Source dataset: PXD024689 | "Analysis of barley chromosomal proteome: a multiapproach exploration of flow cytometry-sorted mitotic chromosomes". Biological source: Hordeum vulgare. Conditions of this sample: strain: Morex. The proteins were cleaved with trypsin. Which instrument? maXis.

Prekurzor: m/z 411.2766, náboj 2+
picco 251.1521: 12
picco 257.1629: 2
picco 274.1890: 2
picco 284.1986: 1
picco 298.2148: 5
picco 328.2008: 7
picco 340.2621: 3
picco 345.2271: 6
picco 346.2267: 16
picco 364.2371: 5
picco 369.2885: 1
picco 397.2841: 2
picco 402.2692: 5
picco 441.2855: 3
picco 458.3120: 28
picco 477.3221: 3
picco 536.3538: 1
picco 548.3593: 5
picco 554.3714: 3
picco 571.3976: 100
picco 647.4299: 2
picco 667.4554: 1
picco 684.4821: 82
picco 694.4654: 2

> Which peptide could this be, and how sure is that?
HLLLAVR
Confidence: 99%
Lower-ranked matches: n/a

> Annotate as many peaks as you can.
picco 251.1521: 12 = b2
picco 257.1629: 2 = y2-NH3
picco 274.1890: 2 = y2
picco 284.1986: 1 = int. LAV
picco 298.2148: 5 = int. LLA
picco 328.2008: 7 = y3-NH3
picco 340.2621: 3 = int. LLL
picco 345.2271: 6 = y3
picco 346.2267: 16 = b3-H2O
picco 364.2371: 5 = b3
picco 369.2885: 1 = n/a
picco 397.2841: 2 = int. LLAV
picco 402.2692: 5 = precursor-H2O²⁺
picco 441.2855: 3 = y4-NH3
picco 458.3120: 28 = y4
picco 477.3221: 3 = b4
picco 536.3538: 1 = n/a
picco 548.3593: 5 = b5
picco 554.3714: 3 = y5-NH3
picco 571.3976: 100 = y5
picco 647.4299: 2 = b6
picco 667.4554: 1 = y6-NH3
picco 684.4821: 82 = y6
picco 694.4654: 2 = n/a

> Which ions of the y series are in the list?
y2, y3, y4, y5 and y6.

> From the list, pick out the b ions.
b2, b3, b4, b5 and b6.

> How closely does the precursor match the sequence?
Compared with the calculated m/z (411.2714), the error amounts to +12.6 ppm.